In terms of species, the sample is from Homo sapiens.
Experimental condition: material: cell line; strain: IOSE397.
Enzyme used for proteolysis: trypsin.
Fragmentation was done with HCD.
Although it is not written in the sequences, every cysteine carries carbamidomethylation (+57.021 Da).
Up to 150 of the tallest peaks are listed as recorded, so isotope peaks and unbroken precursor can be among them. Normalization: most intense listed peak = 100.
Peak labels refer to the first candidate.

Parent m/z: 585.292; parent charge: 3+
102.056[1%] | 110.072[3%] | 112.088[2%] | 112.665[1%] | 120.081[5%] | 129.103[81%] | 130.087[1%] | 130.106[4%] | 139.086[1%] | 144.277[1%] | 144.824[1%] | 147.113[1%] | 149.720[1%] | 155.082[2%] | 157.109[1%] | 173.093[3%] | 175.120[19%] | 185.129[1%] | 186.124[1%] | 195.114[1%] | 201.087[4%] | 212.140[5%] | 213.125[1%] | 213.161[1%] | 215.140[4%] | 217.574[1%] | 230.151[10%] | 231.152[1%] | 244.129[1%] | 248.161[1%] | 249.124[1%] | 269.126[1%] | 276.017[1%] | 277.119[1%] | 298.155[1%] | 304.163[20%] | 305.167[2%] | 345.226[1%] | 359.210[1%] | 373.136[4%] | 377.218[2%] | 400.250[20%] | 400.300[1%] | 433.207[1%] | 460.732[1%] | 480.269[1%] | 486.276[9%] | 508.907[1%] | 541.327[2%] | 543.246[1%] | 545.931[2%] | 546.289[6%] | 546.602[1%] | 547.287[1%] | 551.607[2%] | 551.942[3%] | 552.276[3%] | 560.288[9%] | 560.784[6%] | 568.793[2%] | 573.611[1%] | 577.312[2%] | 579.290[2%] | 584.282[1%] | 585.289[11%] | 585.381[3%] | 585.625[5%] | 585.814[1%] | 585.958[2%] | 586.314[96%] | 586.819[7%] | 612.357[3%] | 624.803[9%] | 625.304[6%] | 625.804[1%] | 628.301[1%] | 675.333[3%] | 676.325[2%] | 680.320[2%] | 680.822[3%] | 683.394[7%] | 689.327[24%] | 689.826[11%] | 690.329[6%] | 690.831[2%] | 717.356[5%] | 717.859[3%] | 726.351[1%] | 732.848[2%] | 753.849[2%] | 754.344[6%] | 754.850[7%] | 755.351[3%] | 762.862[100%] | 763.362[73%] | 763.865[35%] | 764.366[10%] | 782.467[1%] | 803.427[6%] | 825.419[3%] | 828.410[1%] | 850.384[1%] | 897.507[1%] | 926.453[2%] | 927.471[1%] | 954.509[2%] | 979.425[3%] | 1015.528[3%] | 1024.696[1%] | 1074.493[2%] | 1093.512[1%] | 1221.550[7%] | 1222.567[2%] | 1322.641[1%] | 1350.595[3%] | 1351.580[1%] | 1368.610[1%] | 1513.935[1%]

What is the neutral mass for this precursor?
1752.854 Da, i.e. (m/z − 1.00728) × 3.

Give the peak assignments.
y1 = 175.120, y2 = 304.163, y3 = 433.207, y4 = 546.289, y5 = 675.333, y6 = 803.427, y7^2+ = 480.269, y8^2+ = 560.288, y9^2+ = 624.803, y10^2+ = 689.327, y11^2+ = 762.862, y11^3+ = 508.907, y12^3+ = 551.607, b2 = 230.151, b3 = 377.218, y1-H2O = 157.109, y10-H2O^2+ = 680.320, y11-H2O^2+ = 753.849, y11-NH3^2+ = 754.344, b2-H2O = 212.140, b2-NH3 = 213.125, b3-H2O = 359.210, parent-H2O^3+ = 579.290, parent^3+ = 585.289, int. FE-CO = 249.124, int. FE = 277.119, imm. E = 102.056, imm. R-NH3 = 112.088, imm. F = 120.081, b2 isotope = 231.152, y2 isotope = 305.167, y12^3+ isotope = 551.942, y12^3+ 2nd isotope = 552.276, parent^3+ isotope = 585.625, parent^3+ 2nd isotope = 585.958, y9^2+ isotope = 625.304, y9^2+ 2nd isotope = 625.804, y10^2+ isotope = 689.826, y10^2+ 2nd isotope = 690.329, y10^2+ 3rd isotope = 690.831, y11-NH3^2+ isotope = 754.850, y11-NH3^2+ 2nd isotope = 755.351, y11^2+ isotope = 763.362, y11^2+ 2nd isotope = 763.865, y11^2+ 3rd isotope = 764.366

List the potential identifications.
TKFEECRKEIEER
Assignment confidence: very high